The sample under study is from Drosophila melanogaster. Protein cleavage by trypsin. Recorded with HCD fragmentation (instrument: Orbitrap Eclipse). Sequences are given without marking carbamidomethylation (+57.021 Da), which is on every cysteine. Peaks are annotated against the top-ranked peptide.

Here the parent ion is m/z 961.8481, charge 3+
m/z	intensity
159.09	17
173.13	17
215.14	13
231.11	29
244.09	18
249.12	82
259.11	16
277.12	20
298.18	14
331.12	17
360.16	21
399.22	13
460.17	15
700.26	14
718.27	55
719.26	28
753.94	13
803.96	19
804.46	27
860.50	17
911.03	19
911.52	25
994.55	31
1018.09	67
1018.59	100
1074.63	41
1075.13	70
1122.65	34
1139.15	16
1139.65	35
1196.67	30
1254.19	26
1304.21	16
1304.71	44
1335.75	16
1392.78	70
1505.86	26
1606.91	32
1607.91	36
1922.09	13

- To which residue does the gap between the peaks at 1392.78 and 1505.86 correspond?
  A residue mass of 113.08, that of leucine or isoleucine (L/I), matches the observed gap of 113.08.

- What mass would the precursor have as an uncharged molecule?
  The neutral mass is 2882.522 Da, from (m/z − 1.00728) × 3.

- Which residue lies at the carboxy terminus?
  Valine (V)

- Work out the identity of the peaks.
  y8 994.55, y9 +K 1122.65, y11 +NV 1335.75, y12 +G 1392.78, y13 +I 1505.86, y14 +T 1606.91, y14^2+ 803.96, y15^2+ +L 860.50, y16^2+ +T 911.03, y17 +T 1922.09, y18^2+ +I 1018.09, y19^2+ +L 1074.63, y20^2+ +E 1139.15, y23^2+ +TDN 1304.21, b2 +EF 277.12, b2-18 259.11, b3-18 360.16, b6-18 718.27, a2 249.12, internal IT 215.14, internal NE 244.09, internal TDN 331.12, internal TDNE 460.17, y14^2+ 13C 804.46, y16^2+ 13C 911.52, y18^2+ 13C 1018.59, y19^2+ 13C 1075.13, y20^2+ 13C 1139.65, y23^2+ 13C 1304.71, y14 13C 1607.91

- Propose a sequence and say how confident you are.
  * EFTDNELITTLTIGNVKCVRVYKAV (0.99)

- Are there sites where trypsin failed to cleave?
  3, namely after K17, R20 and K23.